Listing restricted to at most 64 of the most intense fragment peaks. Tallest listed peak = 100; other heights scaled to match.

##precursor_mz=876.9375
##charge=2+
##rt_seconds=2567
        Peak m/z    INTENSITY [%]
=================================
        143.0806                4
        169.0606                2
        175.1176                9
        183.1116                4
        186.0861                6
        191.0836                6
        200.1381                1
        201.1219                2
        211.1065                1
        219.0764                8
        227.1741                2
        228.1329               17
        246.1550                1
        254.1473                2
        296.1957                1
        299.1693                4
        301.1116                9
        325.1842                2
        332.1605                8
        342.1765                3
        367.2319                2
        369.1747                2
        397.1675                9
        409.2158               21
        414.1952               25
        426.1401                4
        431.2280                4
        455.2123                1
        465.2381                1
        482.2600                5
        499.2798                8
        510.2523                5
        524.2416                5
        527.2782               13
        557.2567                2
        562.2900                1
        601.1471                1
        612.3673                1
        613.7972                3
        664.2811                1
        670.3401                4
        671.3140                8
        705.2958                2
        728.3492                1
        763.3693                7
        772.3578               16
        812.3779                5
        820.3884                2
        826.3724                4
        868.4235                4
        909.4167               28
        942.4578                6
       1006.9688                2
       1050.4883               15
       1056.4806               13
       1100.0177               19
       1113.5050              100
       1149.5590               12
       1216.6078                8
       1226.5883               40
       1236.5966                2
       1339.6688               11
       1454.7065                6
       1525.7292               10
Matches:
* LNADLIGFHTFDYAR, probability 0.99
Modifications: none; Chemical formula: C81H117N21O23; Theoretical neutral mass: 1751.8631 Da; Precursor mass error: -1.5 ppm; Cleavages seen: 14 of 14; From protein: Alpha,alpha-trehalose-phosphate synthase [UDP-forming] 5 (TPS5, O23617); Location: 253-267; Peptide ends: one end was not made by the enzyme
Explained peaks: 1113.5050 is y9; 1226.5883 is y10; 909.4167 is y7; 414.1952 is b4; 409.2158 is y3; 228.1329 is b2; 772.3578 is y6; 527.2782 is b5; 1056.4806 is y8; 1339.6688 is y11; 1525.7292 is y13; 397.1675 is b4-17; 175.1176 is y1; 301.1116 is internal-NAD; 671.3140 is y5; 763.3693 is y13(2+); 1454.7065 is y12; 186.0861 is internal-NA; 524.2416 is y4; 510.2523 is b5-17; 868.4235 is precursor-17(2+); 670.3401 is y11(2+); 299.1693 is b3; 613.7972 is y10(2+); 820.3884 is y14(2+); 227.1741 is internal-LI; 557.2567 is y9(2+); 455.2123 is y7(2+); 211.1065 is b2-17; 200.1381 is a2; 246.1550 is y2

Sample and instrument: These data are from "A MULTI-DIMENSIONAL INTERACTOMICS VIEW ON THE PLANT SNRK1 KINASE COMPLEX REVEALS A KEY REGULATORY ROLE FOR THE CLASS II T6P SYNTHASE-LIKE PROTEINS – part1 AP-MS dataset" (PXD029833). Species sampled: Arabidopsis thaliana. The protease used was trypsin.